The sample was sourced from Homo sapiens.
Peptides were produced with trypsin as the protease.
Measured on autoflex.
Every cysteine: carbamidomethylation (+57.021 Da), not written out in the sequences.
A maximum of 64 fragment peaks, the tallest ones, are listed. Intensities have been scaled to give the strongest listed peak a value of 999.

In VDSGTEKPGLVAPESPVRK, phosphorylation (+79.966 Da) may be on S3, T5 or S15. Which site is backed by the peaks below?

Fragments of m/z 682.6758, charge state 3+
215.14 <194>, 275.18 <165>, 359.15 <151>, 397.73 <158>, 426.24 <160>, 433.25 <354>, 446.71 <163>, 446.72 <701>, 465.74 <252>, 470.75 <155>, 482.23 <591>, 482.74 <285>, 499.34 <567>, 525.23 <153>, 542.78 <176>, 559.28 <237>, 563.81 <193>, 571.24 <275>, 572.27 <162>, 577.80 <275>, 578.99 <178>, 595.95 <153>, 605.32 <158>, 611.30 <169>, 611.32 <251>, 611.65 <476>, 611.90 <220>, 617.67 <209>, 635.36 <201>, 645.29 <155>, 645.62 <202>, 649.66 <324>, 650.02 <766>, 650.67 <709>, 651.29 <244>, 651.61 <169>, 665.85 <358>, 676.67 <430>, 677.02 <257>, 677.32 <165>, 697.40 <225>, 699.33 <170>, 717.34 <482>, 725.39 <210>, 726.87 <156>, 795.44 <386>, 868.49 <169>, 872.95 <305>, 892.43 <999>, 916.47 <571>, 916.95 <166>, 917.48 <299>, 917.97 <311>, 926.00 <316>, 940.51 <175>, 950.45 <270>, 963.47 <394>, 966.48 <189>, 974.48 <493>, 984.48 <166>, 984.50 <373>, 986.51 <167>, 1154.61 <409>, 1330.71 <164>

Ion(s) y7^2+ at 446.72, y8^2+ at 482.23 and y7 at 892.43: match for S15, no match for T5. The fragment evidence, y7^2+ at 446.72, y8^2+ at 482.23 and y7 at 892.43, agrees with S15 but not with S3. Modification site S15, peptide VDSGTEKPGLVAPES[+79.9663]PVRK.

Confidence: confident, 99%
Labelled peaks:
ion	m/z
y7-98^2+	397.73
y8-98^2+	433.25
y7^2+	446.72
y8^2+	482.23
y4	499.34
b6-18	571.24
b12^2+	577.80
y17^3+	611.32
y17^3+ M+1	611.65
y18^3+	649.66
parent-98^3+	650.02
parent-18^3+	676.67
parent-17^3+	677.02
y6-98	697.40
b7-18	699.33
b7	717.34
y15-98^2+	795.44
y16^2+	872.95
y7	892.43
y17^2+	916.47
b18^2+	950.45
y8	963.47
b10-18	966.48
b10	984.50
b12	1154.61